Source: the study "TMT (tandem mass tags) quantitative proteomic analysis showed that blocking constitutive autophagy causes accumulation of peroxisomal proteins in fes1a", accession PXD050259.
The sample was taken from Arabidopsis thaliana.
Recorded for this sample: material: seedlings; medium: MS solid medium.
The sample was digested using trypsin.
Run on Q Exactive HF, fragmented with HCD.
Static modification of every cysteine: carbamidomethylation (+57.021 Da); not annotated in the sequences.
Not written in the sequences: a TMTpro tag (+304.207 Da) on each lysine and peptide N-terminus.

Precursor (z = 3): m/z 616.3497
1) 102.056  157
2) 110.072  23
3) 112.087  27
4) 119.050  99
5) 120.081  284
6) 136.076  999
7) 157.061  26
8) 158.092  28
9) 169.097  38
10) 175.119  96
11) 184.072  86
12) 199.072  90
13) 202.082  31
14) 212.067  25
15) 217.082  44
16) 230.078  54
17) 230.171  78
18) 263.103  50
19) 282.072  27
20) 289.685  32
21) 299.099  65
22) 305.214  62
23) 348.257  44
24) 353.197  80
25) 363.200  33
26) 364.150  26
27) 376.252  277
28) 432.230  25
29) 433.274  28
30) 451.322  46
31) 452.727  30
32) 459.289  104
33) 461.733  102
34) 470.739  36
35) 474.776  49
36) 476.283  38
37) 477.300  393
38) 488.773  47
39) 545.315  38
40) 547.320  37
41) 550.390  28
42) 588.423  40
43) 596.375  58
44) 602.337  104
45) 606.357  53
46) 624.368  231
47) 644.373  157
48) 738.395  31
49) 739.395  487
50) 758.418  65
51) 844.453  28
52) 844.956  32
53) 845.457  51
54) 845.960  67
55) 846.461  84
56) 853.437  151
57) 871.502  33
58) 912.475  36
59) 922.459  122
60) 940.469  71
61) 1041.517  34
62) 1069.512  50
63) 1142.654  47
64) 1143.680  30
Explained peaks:
175.119,y1
363.200,y3
476.283,y4
547.320,y5
644.373,y6
758.418,y7
871.502,y8
1142.654,y11
353.197,b3++
432.230,b5++
488.773,b6++
545.315,b7++
602.337,b8++
158.092,y1-NH3
102.056,imm(E)
112.087,imm(R-NH3)
305.214,intact tag
Candidate peptides: {"REDGTLLNPAITSR": "90%"}
Chemical formula: C72[13C]7H136N22[15N]2O26 | Error: +2.1 ppm | Intensity explained: 18% | Cleavages seen: 9 of 13 | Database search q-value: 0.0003 | Observed mass: 1846.027 Da | Order taken from the database: R1-D3, G4-T5, T12-S13